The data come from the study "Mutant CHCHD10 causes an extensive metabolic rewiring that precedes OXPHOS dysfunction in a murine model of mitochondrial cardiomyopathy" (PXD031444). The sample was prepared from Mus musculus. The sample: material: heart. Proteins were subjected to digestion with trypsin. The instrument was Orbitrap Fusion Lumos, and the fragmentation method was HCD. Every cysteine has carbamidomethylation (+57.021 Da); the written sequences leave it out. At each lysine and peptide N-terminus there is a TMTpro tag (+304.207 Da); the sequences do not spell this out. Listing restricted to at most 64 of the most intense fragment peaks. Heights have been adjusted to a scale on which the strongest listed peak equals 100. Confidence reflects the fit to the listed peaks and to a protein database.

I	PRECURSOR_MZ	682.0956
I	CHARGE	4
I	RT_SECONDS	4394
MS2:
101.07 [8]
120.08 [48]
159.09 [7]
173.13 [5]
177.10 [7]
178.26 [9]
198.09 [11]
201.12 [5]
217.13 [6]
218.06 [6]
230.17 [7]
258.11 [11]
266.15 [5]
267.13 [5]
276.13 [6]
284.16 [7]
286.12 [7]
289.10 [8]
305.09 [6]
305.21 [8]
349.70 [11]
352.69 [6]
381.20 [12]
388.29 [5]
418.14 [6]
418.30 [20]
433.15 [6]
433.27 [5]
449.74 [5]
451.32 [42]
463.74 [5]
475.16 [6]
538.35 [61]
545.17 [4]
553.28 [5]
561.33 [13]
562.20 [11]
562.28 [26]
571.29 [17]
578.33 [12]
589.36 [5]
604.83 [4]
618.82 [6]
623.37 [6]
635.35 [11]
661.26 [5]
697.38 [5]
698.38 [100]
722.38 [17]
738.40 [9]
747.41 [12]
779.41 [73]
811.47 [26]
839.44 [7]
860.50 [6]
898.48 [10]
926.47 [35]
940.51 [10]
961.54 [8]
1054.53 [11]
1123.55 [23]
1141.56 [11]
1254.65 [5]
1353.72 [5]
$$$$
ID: LCGSGFQSIVSGCQEICSK (0.99)
PTMs: only the fixed ones | Molecular formula: C102[13C]14H191N27[15N]4O37S3 | Monoisotopic mass: 2724.3530 Da | Error: +0.1 ppm | Share of listed intensity explained: 71% | Measured neutral mass: 2724.353 Da | Residues whose order the peaks leave open: S11-Q14
Peak assignments: immonium Q at 101.07, immonium F at 120.08, internal SI-CO at 173.13, internal SI at 201.12, internal CG at 218.06, internal QE at 258.11, internal FQ at 276.13, internal CQ at 289.10, internal CGS at 305.09, cleaved tag at 305.21, y3 2+ at 349.70, internal CQE at 418.14, b1 at 418.30, internal SGCQ at 433.15, y1 at 451.32, internal GCQE at 475.16, y2 at 538.35, b2 at 578.33, b3 at 635.35, y3 at 698.38, b4 at 722.38, b5 at 779.41, y4 at 811.47, a6 at 898.48, b6 at 926.47, y5 at 940.51, b7 at 1054.53, b8-H2O at 1123.55, b8 at 1141.56, b9 at 1254.65, b10 at 1353.72